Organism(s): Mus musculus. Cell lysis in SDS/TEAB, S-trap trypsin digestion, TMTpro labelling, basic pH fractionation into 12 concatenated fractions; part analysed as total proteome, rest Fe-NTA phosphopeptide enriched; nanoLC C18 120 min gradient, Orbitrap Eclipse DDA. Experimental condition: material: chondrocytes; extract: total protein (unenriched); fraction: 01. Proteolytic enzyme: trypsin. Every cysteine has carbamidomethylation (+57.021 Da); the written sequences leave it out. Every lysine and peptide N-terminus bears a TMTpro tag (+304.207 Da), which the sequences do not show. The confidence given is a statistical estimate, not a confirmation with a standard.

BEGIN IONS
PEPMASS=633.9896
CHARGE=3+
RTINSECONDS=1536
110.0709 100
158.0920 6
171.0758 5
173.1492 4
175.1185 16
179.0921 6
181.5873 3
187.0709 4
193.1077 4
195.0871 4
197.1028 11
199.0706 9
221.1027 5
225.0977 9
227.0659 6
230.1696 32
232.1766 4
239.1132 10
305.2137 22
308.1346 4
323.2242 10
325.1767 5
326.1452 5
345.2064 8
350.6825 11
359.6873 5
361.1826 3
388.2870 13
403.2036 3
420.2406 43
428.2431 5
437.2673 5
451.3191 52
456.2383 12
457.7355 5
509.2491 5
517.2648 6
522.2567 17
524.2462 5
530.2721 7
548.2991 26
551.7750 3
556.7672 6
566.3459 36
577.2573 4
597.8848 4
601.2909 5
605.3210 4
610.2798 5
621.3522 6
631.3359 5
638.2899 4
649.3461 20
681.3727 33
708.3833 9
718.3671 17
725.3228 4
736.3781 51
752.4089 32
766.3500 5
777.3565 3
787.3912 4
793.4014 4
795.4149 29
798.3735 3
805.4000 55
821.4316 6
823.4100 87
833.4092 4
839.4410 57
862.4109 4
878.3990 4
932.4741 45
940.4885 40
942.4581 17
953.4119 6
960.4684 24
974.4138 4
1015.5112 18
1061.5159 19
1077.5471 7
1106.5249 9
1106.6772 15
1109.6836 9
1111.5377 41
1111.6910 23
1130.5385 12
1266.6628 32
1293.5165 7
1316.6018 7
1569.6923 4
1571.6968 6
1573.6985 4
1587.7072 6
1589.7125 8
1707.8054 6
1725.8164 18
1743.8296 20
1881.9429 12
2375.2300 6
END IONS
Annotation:
m/z 110.0709: Imm-H
m/z 187.0709: int AD
m/z 197.1028: int SH-CO
m/z 221.1027: int HT-H2O
m/z 225.0977: int SH
m/z 239.1132: int HT
m/z 305.2137: cleaved tag
m/z 308.1346: int SHT-H2O
m/z 326.1452: int SHT
m/z 420.2406: b1
m/z 451.3191: y1
m/z 522.2567: b7-H2O²⁺
m/z 530.2721: y7-H2O²⁺
m/z 548.2991: b2
m/z 566.3459: y2
m/z 601.2909: b9-H2O²⁺
m/z 621.3522: a3
m/z 631.3359: b3-H2O
m/z 649.3461: b3
m/z 681.3727: y3
m/z 708.3833: a4
m/z 718.3671: b4-H2O
m/z 725.3228: b11²⁺
m/z 736.3781: b4
m/z 752.4089: y4
m/z 795.4149: a5
m/z 805.4000: b5-H2O
m/z 821.4316: y5-H2O
m/z 823.4100: b5
m/z 839.4410: y5
m/z 932.4741: a6
m/z 940.4885: y6
m/z 942.4581: b6-H2O
m/z 960.4684: b6
m/z 1061.5159: b7
m/z 1077.5471: y7
m/z 1130.5385: b8-H2O
m/z 1316.6018: b10-H2O
Candidates, best first:
* DQTSSHTSADDK, probability 99%
Modifications: only the fixed ones | Elemental formula: C65[13C]14H128N18[15N]4O31 | Calculated mass: 1898.9467 Da | Precursor mass error: +0.1 ppm | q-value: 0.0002 | From protein: Cytokine-like nuclear factor N-PAC (Glyr1, Q922P9) | Precursor neutral mass: 1898.947 Da | Stretches of unproven order: none